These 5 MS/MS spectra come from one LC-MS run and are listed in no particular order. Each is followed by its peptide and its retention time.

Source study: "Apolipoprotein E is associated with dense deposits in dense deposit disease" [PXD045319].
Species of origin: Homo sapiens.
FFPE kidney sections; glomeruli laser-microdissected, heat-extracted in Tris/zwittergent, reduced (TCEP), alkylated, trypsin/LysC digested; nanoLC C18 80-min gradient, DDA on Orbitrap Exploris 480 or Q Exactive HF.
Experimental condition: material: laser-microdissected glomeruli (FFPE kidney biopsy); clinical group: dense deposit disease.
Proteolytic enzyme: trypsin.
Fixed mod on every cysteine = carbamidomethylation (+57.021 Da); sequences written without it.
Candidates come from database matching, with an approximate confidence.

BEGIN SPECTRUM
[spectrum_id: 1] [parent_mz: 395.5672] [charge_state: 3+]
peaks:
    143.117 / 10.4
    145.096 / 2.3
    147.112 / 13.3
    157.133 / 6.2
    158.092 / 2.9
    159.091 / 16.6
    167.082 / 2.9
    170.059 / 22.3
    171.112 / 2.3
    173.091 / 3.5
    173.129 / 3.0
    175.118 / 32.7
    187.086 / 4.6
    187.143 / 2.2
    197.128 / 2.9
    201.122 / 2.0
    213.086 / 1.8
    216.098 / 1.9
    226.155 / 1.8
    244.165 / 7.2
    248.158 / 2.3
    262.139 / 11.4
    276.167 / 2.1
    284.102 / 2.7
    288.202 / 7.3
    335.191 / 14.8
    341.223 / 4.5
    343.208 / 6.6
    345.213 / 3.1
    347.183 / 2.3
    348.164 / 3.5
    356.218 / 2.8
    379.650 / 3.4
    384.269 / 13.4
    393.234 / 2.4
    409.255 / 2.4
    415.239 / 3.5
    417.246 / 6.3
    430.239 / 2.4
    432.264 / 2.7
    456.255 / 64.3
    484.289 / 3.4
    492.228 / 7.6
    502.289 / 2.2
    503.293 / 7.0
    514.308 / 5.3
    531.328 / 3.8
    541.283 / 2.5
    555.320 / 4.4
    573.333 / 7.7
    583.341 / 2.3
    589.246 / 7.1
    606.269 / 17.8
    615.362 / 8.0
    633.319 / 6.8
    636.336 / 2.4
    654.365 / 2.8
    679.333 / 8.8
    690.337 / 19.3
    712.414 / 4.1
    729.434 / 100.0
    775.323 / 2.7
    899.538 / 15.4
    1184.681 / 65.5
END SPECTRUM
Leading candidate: ALRDPTVTRR - 0.99
Matched peaks: y6 (729.434), p (1184.681), b4 (456.255), y1 (175.118), y5-NH3 (615.362), a2 (157.133), y4-NH3 (514.308), b3 (341.223), int. PTVTR (555.320), y6-NH3 (712.414), y4 (531.328), y3-NH3 (415.239), int. TV-CO (173.129), y1-NH3 (158.092), y6-H2O(2+) (356.218), b6 (654.365), y3 (432.264), b6-H2O (636.336), int. TV (201.122), int. DP (213.086)
RT: 20.5 min

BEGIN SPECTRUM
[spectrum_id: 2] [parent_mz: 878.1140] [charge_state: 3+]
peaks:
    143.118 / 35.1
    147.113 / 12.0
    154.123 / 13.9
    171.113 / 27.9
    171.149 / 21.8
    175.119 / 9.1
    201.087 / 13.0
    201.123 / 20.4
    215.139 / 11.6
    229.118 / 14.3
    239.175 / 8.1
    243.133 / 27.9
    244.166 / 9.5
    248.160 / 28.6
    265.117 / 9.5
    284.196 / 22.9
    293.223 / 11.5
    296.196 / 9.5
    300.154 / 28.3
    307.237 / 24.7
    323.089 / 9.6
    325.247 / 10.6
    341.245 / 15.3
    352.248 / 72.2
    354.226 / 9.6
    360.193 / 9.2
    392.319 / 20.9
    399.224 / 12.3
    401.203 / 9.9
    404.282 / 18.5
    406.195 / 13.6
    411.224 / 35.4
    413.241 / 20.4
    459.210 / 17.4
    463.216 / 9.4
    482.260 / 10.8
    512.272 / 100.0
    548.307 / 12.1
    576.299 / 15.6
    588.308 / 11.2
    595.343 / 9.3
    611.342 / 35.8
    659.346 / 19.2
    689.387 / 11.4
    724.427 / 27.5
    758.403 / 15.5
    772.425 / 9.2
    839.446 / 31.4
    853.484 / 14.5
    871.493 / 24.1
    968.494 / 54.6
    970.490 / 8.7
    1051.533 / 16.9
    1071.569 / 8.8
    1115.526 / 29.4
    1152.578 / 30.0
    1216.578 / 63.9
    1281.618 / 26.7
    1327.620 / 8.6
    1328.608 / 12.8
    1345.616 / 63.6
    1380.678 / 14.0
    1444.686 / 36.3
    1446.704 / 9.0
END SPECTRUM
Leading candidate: GILEYLTVAEVVETM(ox)EDLVTYTK - 0.99
Matched peaks: y4 (512.272), y10 (1216.578), y11 (1345.616), y8 (968.494), y12 (1444.686), y5 (611.342), y3 (411.224), a2 (143.118), y7 (839.446), y10-CH4SO (1152.578), y9 (1115.526), y2 (248.160), int. VAE (300.154), b2 (171.113), int. LE (243.133), y6 (724.427), y11-CH4SO (1281.618), b8-H2O (871.493), b3 (284.196), int. TV (201.123), b4 (413.241), y9-CH4SO (1051.533), b5 (576.299), int. EV (229.118), int. LEY (406.195), int. AE (201.087), int. VAEV (399.224), a5 (548.307), y1 (147.113), int. LT (215.139), b6 (689.387), int. TVAE (401.203), int. TY (265.117), b7-H2O (772.425), b10-H2O (1071.569), y11-H2O (1327.620)
RT: 92.4 min

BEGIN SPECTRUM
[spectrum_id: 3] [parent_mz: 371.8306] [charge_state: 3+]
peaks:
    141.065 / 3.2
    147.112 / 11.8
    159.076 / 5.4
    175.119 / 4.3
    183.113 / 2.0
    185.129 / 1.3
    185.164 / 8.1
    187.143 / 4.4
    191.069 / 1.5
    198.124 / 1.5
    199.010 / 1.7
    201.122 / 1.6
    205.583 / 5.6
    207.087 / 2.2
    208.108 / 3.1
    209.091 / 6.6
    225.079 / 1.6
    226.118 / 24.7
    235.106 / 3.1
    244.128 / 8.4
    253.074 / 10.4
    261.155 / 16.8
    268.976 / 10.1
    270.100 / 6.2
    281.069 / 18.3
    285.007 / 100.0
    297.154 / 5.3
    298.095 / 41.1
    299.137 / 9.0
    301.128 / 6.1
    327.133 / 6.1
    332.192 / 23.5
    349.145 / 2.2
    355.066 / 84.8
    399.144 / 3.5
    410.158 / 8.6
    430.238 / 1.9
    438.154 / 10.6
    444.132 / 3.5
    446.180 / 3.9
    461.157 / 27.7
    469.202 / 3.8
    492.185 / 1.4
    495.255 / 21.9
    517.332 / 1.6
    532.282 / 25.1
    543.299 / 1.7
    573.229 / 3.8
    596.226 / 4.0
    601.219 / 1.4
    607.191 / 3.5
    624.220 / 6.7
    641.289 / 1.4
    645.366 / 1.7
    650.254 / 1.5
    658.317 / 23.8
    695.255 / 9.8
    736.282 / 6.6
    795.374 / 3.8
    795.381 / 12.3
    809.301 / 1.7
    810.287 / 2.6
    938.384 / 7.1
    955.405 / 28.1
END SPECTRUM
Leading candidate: GTCHYYANK - 0.99
Matched peaks: y7 (955.405), int. CHY (461.157), y5 (658.317), y3 (332.192), y4 (495.255), y2 (261.155), y6 (795.381), y1 (147.112), b4-H2O (438.154), y2-NH3 (244.128), y7-NH3 (938.384), int. CHYY (624.220), b2 (159.076), int. TCH (399.144), b2-H2O (141.065), b5-H2O (601.219), y5-NH3 (641.289)
RT: 16.7 min

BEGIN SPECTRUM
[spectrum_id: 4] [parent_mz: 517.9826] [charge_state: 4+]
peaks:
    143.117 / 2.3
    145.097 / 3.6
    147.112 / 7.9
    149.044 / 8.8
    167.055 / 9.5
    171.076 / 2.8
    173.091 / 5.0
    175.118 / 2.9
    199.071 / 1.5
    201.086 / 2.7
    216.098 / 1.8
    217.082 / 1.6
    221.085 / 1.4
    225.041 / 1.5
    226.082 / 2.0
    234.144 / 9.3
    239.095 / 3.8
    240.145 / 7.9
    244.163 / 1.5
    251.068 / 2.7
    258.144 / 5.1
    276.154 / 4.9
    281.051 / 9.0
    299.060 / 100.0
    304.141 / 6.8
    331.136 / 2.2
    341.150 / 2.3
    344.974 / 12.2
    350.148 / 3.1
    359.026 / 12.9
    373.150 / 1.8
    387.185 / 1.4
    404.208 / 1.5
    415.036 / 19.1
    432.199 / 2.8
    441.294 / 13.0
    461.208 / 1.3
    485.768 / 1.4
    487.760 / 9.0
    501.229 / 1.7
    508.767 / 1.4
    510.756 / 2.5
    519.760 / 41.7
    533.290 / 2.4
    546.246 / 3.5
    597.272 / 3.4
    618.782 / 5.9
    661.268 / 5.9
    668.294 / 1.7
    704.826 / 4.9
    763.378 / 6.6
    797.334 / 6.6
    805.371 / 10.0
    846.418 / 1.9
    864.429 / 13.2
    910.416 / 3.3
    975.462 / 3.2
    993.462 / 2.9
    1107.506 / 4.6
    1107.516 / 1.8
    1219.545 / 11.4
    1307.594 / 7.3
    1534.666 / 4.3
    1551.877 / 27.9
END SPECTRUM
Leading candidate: RM(ox)QNDTAENETTEKEEK - 0.99
Matched peaks: y7 (864.429), y10-NH3 (1219.545), y1 (147.112), b2-CH4SO (240.145), y11 (1307.594), b2 (304.141), y6 (763.378), y10(2+) (618.782), b5 (661.268), y2-H2O (258.144), y12(2+) (704.826), y2 (276.154), b4 (546.246), b5-CH4SO (597.272), y8-H2O (975.462), y8 (993.462), b3 (432.199), y4 (533.290), b5(2+) (331.136), y7-H2O (846.418), y9 (1107.516), b6-NH3(2+) (373.150), a3 (404.208), y3-H2O (387.185)
RT: 13.4 min

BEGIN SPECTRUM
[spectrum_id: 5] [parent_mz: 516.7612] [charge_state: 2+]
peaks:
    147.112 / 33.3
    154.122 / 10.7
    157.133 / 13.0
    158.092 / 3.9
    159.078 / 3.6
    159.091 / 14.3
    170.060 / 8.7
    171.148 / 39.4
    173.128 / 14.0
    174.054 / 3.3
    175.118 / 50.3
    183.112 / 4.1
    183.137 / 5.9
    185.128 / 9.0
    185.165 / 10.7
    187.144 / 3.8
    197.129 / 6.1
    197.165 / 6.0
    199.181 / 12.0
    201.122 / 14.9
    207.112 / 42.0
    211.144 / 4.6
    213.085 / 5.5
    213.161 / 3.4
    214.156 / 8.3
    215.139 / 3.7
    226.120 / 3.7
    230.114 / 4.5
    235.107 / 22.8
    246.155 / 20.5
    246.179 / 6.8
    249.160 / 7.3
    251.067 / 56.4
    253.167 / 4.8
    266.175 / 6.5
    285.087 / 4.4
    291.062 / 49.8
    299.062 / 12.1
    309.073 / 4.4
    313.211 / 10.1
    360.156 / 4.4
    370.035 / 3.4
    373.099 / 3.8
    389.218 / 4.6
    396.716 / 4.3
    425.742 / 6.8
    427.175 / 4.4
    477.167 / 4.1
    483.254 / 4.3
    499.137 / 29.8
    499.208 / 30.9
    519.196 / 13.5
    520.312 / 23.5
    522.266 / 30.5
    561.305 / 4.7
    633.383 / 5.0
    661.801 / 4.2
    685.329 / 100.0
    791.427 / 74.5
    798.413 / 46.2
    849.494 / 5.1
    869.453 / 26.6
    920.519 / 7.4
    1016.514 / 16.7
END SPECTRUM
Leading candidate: YAIYFEAR - 0.99
Matched peaks: y5 (685.329), y1 (175.118), y6 (798.413), a2 (207.112), y4 (522.266), y7 (869.453), b2 (235.107), y2 (246.155), y1-NH3 (158.092)
RT: 57.9 min